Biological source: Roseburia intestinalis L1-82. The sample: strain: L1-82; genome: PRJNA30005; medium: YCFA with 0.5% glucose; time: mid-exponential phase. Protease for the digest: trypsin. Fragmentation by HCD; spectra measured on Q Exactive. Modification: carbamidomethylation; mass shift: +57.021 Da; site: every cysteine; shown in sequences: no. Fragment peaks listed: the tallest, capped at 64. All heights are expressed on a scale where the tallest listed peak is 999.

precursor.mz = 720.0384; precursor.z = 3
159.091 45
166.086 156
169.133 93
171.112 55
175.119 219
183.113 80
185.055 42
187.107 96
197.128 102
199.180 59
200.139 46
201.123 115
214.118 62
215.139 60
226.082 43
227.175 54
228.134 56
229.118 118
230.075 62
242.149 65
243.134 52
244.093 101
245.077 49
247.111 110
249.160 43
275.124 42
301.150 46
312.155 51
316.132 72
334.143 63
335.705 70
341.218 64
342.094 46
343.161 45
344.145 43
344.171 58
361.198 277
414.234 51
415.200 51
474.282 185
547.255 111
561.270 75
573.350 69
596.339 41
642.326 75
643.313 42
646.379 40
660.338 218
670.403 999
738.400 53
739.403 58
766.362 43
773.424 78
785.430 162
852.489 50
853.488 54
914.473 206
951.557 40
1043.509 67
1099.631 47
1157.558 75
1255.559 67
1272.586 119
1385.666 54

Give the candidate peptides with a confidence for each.
VM[Oxidation]SVNLLLDNEEDPVIWR [99%]

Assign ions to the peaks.
175.119 (y1), 361.198 (y2), 474.282 (y3), 573.350 (y4), 670.403 (y5), 335.705 (y5++), 785.430 (y6), 914.473 (y7), 1043.509 (y8), 1157.558 (y9), 1272.586 (y10), 1385.666 (y11), 247.111 (b2), 334.143 (b3), 547.255 (b5), 660.338 (b6), 773.424 (b7), 344.171 (y2-NH3), 1255.559 (y10-NH3), 183.113 (b2-CH4SO), 316.132 (b3-H2O), 415.200 (b4-H2O), 596.339 (b6-CH4SO), 642.326 (b6-H2O), 643.313 (b6-NH3), 169.133 (internal-PV-CO), 187.107 (internal-SV), 197.128 (internal-PV), 199.180 (internal-LL-CO), 200.139 (internal-NL-CO), 201.123 (internal-LD-CO), 214.118 (internal-VN), 226.082 (internal-NE-H2O), 227.175 (internal-LL), 228.134 (internal-NL), 229.118 (internal-LD), 230.075 (internal-DN), 244.093 (internal-NE), 245.077 (internal-ED), 301.150 (internal-SVN), 312.155 (internal-DPV), 341.218 (internal-NLL), 343.161 (internal-LDN), 414.234 (internal-SVNL), 159.091 (immonium W)

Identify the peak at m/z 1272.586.
The ion y10 gives the peak at m/z 1272.586; it corresponds to the last 10 residues (DNEEDPVIWR), charge 1+.

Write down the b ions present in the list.
b2, b3, b5, b6 and b7.

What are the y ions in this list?
y1, y2, y3, y4, y5, y6, y7, y8, y9, y10 and y11.

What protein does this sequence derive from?
Iron-sulfur cluster carrier protein (apbC, A0AAQ2Z8T2), residues 115 to 132 (not unique: other genes encoding it, 1).